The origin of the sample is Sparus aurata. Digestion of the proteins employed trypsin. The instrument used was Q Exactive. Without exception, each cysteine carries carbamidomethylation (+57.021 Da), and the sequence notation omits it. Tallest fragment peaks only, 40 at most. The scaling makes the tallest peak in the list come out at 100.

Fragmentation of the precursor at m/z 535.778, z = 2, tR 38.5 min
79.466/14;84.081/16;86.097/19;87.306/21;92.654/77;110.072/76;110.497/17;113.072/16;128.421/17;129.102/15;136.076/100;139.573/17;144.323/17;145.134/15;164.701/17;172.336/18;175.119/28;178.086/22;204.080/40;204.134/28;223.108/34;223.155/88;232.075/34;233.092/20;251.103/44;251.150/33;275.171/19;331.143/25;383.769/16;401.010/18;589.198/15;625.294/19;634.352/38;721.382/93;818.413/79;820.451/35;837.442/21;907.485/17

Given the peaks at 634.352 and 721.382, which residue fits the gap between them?
Between the peaks lies a gap of 87.030, matching serine (S), for which the residue mass is 87.032.

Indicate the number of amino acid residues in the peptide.
A total of 10 residues.

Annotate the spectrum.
{"y1+": 175.12, "y6+": 634.35, "y7+": 721.38, "y8+": 820.45, "y9+": 907.49, "b2+": 251.10, "b2-H2O+": 233.09, "a2+": 223.11, "imm(L/I)": 86.10, "imm(Y)": 136.08}

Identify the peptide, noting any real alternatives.
YSVSSTLSAR
Confidence: confident
Other contenders: -

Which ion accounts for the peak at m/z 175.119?
m/z 175.119 = y1+; the last residue (R), charge 1+.